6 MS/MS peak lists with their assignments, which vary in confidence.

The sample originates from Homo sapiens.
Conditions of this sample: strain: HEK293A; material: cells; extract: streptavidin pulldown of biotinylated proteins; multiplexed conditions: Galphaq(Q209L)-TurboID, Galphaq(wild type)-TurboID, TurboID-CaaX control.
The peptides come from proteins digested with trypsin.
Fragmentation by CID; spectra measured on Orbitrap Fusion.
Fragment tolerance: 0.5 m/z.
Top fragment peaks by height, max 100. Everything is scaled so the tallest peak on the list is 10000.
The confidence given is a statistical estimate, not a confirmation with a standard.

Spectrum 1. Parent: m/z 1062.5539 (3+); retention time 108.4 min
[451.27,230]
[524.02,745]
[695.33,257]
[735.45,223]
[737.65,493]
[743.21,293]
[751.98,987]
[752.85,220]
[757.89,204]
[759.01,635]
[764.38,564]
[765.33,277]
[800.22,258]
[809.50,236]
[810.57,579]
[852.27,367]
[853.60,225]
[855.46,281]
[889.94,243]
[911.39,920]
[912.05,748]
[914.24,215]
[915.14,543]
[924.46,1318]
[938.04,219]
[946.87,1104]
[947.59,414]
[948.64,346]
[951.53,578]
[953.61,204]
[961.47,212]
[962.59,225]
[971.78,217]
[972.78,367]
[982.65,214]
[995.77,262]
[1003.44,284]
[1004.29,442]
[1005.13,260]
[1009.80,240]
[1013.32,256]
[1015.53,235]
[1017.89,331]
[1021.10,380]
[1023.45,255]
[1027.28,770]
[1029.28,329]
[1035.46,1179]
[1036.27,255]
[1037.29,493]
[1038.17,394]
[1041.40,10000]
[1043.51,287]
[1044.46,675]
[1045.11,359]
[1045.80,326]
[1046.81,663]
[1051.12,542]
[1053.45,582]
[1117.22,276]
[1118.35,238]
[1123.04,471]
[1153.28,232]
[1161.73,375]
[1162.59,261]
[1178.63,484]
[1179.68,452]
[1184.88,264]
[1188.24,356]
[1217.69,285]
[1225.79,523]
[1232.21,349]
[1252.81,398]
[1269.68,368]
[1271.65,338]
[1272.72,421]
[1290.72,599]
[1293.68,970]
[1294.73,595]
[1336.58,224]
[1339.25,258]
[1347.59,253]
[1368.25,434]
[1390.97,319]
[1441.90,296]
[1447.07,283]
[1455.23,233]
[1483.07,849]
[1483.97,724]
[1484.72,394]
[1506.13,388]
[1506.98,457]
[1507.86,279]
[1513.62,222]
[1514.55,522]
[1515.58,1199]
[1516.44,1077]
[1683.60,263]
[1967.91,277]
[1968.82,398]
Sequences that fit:
* (tmtpro)-TSQNSELN(deam)NM(ox)QDLVEDYK(tmtpro)K(tmtpro), probability 0.60
* (tmtpro)-TSQNSELNN(deam)M(ox)QDLVEDYK(tmtpro)K(tmtpro), probability 0.35
Localization is not certain.
Protein: Keratin, type II cytoskeletal 2 epidermal (KRT2, P35908)
Explained peaks (first sequence): [(451.27, "y1"), (735.45, "b4"), (751.98, "y7^2+"), (946.87, "y10^2+"), (951.53, "b6"), (1046.81, "y3"), (1290.72, "y5"), (1293.68, "b9"), (1294.73, "b9 13C"), (1368.25, "b18^2+"), (1390.97, "y18^2+")]

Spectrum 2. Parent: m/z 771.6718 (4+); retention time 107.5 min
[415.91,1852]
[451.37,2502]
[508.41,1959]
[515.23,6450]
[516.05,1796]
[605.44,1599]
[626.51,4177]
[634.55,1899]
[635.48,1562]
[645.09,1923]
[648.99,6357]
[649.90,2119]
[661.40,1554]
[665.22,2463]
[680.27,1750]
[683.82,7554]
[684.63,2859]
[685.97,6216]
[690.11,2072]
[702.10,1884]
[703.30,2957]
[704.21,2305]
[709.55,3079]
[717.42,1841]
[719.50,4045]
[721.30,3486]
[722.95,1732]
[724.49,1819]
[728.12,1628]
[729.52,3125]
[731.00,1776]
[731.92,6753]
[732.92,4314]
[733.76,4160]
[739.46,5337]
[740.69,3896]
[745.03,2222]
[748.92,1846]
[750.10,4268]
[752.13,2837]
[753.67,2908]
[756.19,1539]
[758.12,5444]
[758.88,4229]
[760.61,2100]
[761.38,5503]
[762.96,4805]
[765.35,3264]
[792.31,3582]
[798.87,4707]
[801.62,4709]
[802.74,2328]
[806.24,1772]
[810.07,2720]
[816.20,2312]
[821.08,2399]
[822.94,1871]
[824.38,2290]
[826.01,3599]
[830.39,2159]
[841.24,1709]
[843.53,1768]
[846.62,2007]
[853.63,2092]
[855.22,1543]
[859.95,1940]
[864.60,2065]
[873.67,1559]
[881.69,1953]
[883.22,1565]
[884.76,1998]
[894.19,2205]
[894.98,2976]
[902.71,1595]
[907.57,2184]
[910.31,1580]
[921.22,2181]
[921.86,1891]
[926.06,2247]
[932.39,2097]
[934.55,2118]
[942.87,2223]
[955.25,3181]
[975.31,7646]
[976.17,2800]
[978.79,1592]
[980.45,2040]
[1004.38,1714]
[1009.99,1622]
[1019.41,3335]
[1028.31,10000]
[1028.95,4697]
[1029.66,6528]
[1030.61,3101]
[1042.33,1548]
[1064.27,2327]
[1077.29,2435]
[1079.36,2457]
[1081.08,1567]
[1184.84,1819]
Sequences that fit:
* (tmtpro)-GGQIGLQAPGLSVSGPQGH(cam)LESGSGK(tmtpro), probability 0.55
* (tmtpro)-GGQIGLQAPGLSVSGPQGHLE(cam)SGSGK(tmtpro), probability 0.15
Localization is not certain.
Explained peaks (first sequence): [(451.37, "y1"), (508.41, "y2"), (685.97, "y18^3+"), (709.55, "y19^3+"), (717.42, "b5"), (739.46, "y5"), (801.62, "y13^2+"), (830.39, "b6"), (955.25, "b18^2+"), (1028.31, "y18^2+"), (1029.66, "b8"), (1030.61, "b8 13C")]

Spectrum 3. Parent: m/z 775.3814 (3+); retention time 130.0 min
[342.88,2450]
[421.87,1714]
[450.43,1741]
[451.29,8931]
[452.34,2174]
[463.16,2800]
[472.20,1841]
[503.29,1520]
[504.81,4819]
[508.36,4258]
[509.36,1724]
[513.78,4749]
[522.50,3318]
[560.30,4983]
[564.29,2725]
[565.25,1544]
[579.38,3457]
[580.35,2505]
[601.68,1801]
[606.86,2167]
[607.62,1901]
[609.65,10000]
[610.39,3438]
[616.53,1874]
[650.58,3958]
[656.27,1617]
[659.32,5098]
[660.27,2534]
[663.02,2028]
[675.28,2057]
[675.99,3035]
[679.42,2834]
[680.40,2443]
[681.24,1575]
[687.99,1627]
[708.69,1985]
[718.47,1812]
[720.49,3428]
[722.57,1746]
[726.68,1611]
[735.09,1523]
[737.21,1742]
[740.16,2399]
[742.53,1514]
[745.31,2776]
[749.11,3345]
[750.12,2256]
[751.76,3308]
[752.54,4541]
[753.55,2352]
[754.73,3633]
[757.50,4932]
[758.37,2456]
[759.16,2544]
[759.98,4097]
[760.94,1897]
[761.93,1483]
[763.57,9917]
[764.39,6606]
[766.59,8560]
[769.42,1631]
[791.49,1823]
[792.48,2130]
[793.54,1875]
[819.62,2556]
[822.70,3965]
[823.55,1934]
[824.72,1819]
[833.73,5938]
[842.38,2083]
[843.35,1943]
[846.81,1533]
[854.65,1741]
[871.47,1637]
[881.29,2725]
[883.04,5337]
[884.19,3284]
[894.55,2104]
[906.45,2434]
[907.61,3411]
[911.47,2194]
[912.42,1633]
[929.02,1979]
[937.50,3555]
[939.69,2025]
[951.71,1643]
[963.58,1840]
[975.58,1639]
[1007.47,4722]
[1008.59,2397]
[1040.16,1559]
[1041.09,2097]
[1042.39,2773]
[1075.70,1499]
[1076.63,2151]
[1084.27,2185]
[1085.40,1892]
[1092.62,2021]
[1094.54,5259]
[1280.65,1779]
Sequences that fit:
* (tmtpro)-NAH(cam)SATTWSGQYVGGAEAR, probability 0.70
Explained peaks: [(342.88, "b3^2+"), (421.87, "b5^2+"), (503.29, "y5"), (560.30, "y6"), (659.32, "y7"), (660.27, "y7 13C"), (687.99, "b10^2+"), (751.76, "b11^2+"), (833.73, "b12^2+"), (842.38, "b5"), (883.04, "b13^2+"), (911.47, "b14^2+"), (975.58, "b16^2+"), (1007.47, "y10"), (1008.59, "y10 13C"), (1040.16, "b17^2+"), (1075.70, "b18^2+"), (1094.54, "y11"), (1280.65, "y12")]

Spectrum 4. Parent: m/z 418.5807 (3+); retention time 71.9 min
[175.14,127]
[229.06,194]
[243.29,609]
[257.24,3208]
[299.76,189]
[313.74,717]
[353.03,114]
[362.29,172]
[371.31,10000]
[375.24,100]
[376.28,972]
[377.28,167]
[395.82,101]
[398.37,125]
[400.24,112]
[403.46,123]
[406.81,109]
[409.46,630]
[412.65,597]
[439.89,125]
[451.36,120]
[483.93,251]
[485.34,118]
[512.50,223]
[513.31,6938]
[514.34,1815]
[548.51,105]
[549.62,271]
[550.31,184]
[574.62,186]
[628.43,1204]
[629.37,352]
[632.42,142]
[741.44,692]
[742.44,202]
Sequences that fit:
* (tmtpro)-AHLDPQLR, probability 0.98
Chemical formula: C49[13C]7H93N15[15N]2O15
Matched intensity: 78%
Cleavages seen: 3 of 7
Protein: Pyruvate carboxylase, mitochondrial (PC, P11498)
Explained peaks: [(257.24, "y4^2+ or b2^2+"), (313.74, "b3^2+"), (371.31, "y6^2+ or b4^2+"), (376.28, "b1"), (377.28, "b1 13C"), (412.65, "precursor-H2O^3+"), (483.93, "b6^2+"), (513.31, "y4 or b2"), (628.43, "y5"), (629.37, "y5 13C")]

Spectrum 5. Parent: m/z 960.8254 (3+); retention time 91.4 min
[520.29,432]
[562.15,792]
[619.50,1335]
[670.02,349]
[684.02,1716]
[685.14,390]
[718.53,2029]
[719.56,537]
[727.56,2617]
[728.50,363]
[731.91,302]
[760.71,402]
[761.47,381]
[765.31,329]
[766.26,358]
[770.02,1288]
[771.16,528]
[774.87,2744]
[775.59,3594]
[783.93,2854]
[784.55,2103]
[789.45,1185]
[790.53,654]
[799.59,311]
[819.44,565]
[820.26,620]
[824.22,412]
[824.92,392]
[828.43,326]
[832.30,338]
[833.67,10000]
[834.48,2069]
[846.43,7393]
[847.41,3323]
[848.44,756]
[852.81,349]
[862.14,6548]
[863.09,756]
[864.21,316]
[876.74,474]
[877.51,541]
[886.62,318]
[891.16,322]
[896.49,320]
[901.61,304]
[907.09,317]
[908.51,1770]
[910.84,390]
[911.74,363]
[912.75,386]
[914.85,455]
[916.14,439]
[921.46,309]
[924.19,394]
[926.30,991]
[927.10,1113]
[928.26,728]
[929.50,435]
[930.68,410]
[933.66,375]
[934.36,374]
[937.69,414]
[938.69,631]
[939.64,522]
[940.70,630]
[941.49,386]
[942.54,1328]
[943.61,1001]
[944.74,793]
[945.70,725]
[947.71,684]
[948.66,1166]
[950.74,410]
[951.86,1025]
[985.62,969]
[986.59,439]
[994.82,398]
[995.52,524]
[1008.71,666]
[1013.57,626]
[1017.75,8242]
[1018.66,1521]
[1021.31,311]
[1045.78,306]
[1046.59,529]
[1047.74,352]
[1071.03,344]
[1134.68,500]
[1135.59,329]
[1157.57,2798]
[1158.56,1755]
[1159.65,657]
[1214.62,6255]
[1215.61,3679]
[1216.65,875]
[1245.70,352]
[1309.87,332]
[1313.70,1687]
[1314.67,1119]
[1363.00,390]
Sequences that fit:
* (tmtpro)-AGSPTAPVHDESLVGPVDPSSGQQSR selected as M+1, probability 0.98
Chemical formula: C115[13C]7H196N34[15N]2O44
Matched intensity: 60%
Cleavages seen: 13 of 25
Protein: Receptor-type tyrosine-protein phosphatase eta (PTPRJ, Q12913)
Explained peaks: [(520.29, "b3"), (619.50, "b10^2+"), (684.02, "b11^2+"), (718.53, "b5"), (719.56, "b5 13C"), (727.56, "b12^2+"), (774.87, "b13-H2O^2+"), (783.93, "b13^2+"), (789.45, "b6"), (790.53, "b6 13C"), (828.43, "y8-H2O"), (833.67, "b14^2+"), (846.43, "y8"), (847.41, "y8 13C"), (862.14, "b15^2+"), (886.62, "b7"), (985.62, "b8"), (986.59, "b8 13C"), (1017.75, "b18^2+"), (1157.57, "y11"), (1158.56, "y11 13C"), (1214.62, "y12"), (1215.61, "y12 13C"), (1245.70, "b23^2+"), (1313.70, "y13"), (1314.67, "y13 13C")]

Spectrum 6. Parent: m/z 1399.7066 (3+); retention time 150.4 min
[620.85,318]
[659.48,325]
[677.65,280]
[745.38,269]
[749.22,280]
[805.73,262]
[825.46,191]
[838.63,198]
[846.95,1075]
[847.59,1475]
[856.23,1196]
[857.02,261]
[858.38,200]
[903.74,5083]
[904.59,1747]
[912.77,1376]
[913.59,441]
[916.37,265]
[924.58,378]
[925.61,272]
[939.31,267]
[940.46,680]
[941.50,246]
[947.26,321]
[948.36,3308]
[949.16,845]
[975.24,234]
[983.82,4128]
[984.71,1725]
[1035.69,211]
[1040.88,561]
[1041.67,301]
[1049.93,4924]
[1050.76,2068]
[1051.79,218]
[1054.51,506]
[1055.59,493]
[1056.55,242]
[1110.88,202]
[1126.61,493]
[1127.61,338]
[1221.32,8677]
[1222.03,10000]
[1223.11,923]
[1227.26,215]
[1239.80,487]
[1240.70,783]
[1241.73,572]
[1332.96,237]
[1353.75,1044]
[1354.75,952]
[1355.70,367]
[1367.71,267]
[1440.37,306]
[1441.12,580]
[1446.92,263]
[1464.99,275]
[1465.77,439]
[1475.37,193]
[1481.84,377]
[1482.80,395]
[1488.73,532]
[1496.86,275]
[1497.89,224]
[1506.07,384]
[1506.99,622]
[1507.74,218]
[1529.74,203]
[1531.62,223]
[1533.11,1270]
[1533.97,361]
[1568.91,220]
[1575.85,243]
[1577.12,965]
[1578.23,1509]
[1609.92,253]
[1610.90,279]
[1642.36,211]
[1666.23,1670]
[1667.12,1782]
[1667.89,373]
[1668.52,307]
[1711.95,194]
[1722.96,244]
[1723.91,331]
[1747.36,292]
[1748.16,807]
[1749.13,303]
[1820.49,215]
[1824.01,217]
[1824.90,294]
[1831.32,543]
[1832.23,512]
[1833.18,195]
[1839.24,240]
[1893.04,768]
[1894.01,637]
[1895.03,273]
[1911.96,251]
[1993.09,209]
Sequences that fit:
* (tmtpro)-FQSSAVMALQEAC(cam)EAYLVGLFEDTNLC(cam)AIHAK(tmtpro) selected as M+2, probability 0.45
* (tmtpro)-FQSSAVMALQEAC(cam)EAYLVGLFEDTN(deam)LC(cam)AIHAK(tmtpro) selected as M+1, probability 0.35
The extra dalton could be deamidation or an isotope peak.
Explained peaks (first sequence): [(659.48, "y3"), (924.58, "b6"), (925.61, "b6 13C"), (1126.61, "b8"), (1127.61, "b8 13C"), (1239.80, "b9"), (1367.71, "b10"), (1446.92, "y10"), (1496.86, "b11"), (1497.89, "b11 13C"), (1575.85, "y11"), (1722.96, "y12"), (1893.04, "y14"), (1894.01, "y14 13C")]